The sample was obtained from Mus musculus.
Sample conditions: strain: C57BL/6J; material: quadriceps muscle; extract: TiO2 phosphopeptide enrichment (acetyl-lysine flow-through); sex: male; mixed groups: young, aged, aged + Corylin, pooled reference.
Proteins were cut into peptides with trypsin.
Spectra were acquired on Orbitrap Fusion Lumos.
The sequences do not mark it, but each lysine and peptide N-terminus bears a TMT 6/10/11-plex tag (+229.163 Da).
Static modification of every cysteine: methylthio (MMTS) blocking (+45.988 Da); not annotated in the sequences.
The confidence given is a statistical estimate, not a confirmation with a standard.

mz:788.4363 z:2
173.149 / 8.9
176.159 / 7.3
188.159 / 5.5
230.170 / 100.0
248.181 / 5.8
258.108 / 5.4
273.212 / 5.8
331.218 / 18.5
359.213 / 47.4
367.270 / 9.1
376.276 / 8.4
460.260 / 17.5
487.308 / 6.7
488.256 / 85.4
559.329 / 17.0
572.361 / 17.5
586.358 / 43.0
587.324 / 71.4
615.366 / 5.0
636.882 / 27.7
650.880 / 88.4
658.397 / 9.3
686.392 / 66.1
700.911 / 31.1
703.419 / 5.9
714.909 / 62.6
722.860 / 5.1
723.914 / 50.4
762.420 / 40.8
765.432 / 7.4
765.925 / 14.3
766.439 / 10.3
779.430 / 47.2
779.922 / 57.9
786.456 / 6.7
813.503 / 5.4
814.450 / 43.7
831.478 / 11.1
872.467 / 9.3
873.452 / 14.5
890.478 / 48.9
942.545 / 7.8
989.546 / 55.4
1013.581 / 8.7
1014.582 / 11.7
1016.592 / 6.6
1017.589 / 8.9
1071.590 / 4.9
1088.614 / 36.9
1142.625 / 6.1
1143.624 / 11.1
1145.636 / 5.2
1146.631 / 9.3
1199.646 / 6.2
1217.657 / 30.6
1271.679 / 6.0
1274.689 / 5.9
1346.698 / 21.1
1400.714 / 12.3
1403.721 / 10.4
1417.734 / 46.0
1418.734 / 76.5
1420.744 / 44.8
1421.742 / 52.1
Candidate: EEVVQKEQE [99%]
Modifications: only the fixed ones
Formula: C62[13C]8H116N14[15N]2O24
Calculated monoisotopic mass: 1574.8557 Da
Precursor mass error: +1.5 ppm
Explained intensity: 64%
Observed mass: 1574.858 Da
Order taken from the database: none
Matched peaks: 762.420 (y4); 890.478 (y5 +Q); 989.546 (y6 +V); 1088.614 (y7 +V); 1217.657 (y8 +E); 359.213 (b1 +E); 488.256 (b2 +E); 587.324 (b3 +V); 686.392 (b4 +V); 814.450 (b5 +Q); 586.358 (b6(2+) +K); 650.880 (b7(2+) +E); 714.909 (b8(2+) +Q); 258.108 (y2-H2O); 872.467 (y5-H2O); 873.452 (y5-NH3); 1071.590 (y7-NH3); 1199.646 (y8-H2O); 331.218 (a1); 460.260 (a2); 559.329 (a3); 658.397 (a4); 786.456 (a5); 779.430 (precursor-H2O(2+)); 779.922 (precursor-NH3(2+)); 487.308 (int KE); 615.366 (int QKE); 230.170 (tag ion)